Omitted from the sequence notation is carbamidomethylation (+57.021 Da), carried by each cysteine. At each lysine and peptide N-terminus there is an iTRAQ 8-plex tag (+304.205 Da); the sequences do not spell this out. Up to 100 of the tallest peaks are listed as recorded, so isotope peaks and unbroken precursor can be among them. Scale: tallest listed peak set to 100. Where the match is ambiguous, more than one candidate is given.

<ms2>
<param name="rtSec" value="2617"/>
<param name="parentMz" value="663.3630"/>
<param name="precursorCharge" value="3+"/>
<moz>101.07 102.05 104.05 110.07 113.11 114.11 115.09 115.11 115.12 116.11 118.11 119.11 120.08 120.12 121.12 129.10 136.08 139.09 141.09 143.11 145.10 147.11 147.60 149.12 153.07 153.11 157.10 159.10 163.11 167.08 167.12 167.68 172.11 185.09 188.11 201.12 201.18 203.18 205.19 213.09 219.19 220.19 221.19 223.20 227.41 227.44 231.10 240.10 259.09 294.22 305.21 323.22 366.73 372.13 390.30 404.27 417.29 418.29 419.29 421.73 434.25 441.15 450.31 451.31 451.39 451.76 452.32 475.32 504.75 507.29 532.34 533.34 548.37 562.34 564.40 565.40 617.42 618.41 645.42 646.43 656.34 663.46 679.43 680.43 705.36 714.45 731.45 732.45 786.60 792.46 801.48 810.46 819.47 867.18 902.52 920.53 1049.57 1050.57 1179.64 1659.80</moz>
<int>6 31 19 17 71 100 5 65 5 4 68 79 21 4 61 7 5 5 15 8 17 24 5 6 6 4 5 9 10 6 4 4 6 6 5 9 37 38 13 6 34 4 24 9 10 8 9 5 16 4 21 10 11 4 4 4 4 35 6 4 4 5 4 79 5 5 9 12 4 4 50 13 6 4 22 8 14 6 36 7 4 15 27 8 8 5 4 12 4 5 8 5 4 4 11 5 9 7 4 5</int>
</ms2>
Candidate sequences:
  LGGISSTEEMDLK, very strong, 99%
Modified residues: only the fixed ones
Formula: C71[13C]14H146N20[15N]2O29S
Theoretical neutral mass: 1987.0757 Da
Error: -4.3 ppm
Share of listed intensity explained: 62%
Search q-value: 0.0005
Observed mass: 1987.067 Da
Residues the ladder does not order: none
Fragment assignments: 114.11 tag reporter, 119.11 tag reporter, 451.31 y(1)+, 113.11 tag reporter, 118.11 tag reporter, 115.11 tag reporter, 121.12 tag reporter, 532.34 b(3)+, 645.42 b(4)+, 418.29 b(1)+, 102.05 imm E, 679.43 y(3)+, 564.40 y(2)+, 305.21 intact tag, 104.05 imm M, 617.42 a(4)+, 533.34 b(3)+ isotope, 475.32 b(2)+, 732.45 b(5)+, 902.52 b(7)-H2O+, 452.32 y(1)+ isotope, 1049.57 b(8)+, 565.40 y(2)+ isotope, 801.48 b(6)-H2O+, 680.43 y(3)+ isotope, 1050.57 b(8)+ isotope, 646.43 b(4)+ isotope, 419.29 b(1)+ isotope, 920.53 b(7)+, 810.46 y(4)+, 792.46 y(4)-H2O+, 115.12 tag reporter, 714.45 b(5)-H2O+, 819.47 b(6)+, 116.11 tag reporter, 120.12 tag reporter, 390.30 a(1)+

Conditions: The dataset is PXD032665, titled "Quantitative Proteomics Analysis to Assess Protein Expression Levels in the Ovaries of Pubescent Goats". Sample from Capra hircus. Experimental condition: strain: Anhui white goat; material: ovary; itraq mix: prepubertal and pubertal ovaries. Protease for the digest: trypsin. The data come from Q Exactive HF.